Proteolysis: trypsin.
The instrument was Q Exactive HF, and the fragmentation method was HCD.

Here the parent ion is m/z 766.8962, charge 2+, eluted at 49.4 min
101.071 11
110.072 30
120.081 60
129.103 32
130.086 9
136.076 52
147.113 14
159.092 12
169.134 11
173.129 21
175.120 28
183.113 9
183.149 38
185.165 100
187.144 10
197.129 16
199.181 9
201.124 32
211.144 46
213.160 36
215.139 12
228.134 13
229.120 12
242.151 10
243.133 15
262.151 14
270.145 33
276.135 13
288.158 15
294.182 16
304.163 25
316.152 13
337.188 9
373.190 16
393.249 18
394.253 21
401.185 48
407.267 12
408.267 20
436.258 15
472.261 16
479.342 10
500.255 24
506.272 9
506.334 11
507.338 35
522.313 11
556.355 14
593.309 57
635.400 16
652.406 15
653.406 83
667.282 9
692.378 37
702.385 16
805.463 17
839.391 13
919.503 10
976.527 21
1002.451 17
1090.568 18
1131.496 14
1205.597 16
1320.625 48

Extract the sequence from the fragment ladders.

A precursor at m/z 766.8962 with charge 2+ means a neutral mass of 1531.778 Da.

Take water plus a proton (19.018) as the start and read the y series from the C-terminus:
y1 175.120: +156.102 = R
y2 262.151: +87.031 = S
y4 506.272: +244.121 = maybe F + P, or L/I + M; order not shown
y5 593.309: +87.037 = S
y6 692.378: +99.069 = V
y7 805.463: +113.085 = L/I
y8 919.503: +114.040 = N
y9 976.527: +57.024 = G
y10 1090.568: +114.041 = N
y11 1205.597: +115.029 = D
y12 1320.625: +115.028 = D
Mass difference, last y ion to MH+: 212.16 = maybe L/I + V; order not shown

Partial sequence: [212.16]DDNGNLVS[244.121]SR. Any L could be I.

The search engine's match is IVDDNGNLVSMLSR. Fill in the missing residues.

212.16: IV, 212.152 by calculation
244.121: ML, 244.125 by calculation
Calculated mass 1531.766 Da; observed 1531.778 Da.

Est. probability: 0.90
Assignments: y1 175.120; a2 185.165; b2 213.160; y2 262.151; y4 506.272; y5 593.309; y6 692.378; y7 805.463; y8 919.503; y9 976.527; y10 1090.568; y11 1205.597; y12 1320.625